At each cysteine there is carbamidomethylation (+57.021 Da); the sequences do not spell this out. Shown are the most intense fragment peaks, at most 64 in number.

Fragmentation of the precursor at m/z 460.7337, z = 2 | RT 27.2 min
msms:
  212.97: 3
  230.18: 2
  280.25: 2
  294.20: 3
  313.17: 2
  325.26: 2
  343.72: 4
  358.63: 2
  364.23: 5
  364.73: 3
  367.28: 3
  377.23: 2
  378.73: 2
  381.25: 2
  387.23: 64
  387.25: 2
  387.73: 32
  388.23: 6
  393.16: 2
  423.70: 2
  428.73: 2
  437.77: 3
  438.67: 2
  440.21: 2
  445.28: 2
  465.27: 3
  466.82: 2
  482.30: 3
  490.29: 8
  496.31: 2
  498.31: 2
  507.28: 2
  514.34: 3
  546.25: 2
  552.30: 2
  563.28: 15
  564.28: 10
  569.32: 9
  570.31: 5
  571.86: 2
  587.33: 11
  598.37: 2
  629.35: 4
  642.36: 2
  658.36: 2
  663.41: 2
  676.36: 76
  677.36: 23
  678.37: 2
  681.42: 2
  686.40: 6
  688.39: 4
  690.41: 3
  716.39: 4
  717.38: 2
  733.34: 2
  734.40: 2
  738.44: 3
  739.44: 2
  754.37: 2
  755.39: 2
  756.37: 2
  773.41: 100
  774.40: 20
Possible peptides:
1) FPIRDSW, probability 0.99
PTMs: none
Chemical formula: C44H61N11O11
Calculated mass: 919.4552 Da
Precursor mass error: -2.6 ppm
Share of listed intensity explained: 63%
Backbone bonds with an ion: 6 of 6
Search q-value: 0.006
Protein match: MICOS complex subunit MIC13 (MICOS13, Q5XKP0)
Position in protein: 78-84
What each peak is:
y6²⁺: 387.23
b4: 514.34
y4-NH3: 546.25
y4: 563.28
b5: 629.35
y5: 676.36
y5 isotope: 677.36
a6: 688.39
b6: 716.39
b6 isotope: 717.38
y6: 773.41
y6 isotope: 774.40

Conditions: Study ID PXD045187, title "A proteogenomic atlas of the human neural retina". Taxon: Homo sapiens. Sample conditions: material: neural retina; clinical group: healthy (no visual impairment). Proteolysis: chymotrypsin. Data acquired on timsTOF Pro 2. The fragment scans are low resolution (about ±0.5 m/z).